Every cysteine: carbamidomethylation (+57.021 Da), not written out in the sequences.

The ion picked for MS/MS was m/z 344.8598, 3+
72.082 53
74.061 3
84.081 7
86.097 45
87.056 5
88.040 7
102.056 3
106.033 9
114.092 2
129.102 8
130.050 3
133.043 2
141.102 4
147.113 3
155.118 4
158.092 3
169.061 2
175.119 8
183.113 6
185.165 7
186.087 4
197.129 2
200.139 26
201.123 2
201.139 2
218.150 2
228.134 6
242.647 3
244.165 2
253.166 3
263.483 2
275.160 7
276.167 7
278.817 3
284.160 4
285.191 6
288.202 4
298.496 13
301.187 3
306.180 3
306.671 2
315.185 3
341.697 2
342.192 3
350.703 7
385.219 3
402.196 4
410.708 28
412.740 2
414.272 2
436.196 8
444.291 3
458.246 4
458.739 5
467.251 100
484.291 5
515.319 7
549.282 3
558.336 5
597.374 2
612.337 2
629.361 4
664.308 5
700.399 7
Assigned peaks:
y(1) +R 175.119
y(2) +T 276.167
y(3) +C 436.196
y(4) +L 549.282
y(5) +D 664.308
y(6)^2 +R 410.708
y(7)^2 +L 467.251
b(4) 484.291
b(4)^2 242.647
b(5) +L 597.374
y(1)-17 158.092
y(6)-17^2 402.196
y(7)-18^2 458.246
y(7)-17^2 458.739
a(2) 185.165
internal-LRD 385.219
Imm-V 72.082
Imm-T 74.061
Imm-L/I 86.097
Imm-D 88.040
Imm-C(cam) 133.043
Likeliest peptide: VLRDLCTR
Match confidence: 99%
PTMs: only the fixed ones | Theoretical neutral mass: 1031.5546 Da | Mass error: +2.9 ppm | Matched intensity: 60% | Cleavages seen: 7 of 7 | Neutral mass: 1031.558 Da | Residues the ladder does not order: none

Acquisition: Material from Homo sapiens was analysed. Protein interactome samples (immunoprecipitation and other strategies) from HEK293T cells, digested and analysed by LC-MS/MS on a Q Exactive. Experimental condition: strain: HEK293T; material: cells. Enzymatic digestion was performed using trypsin. Peptides were fragmented with HCD.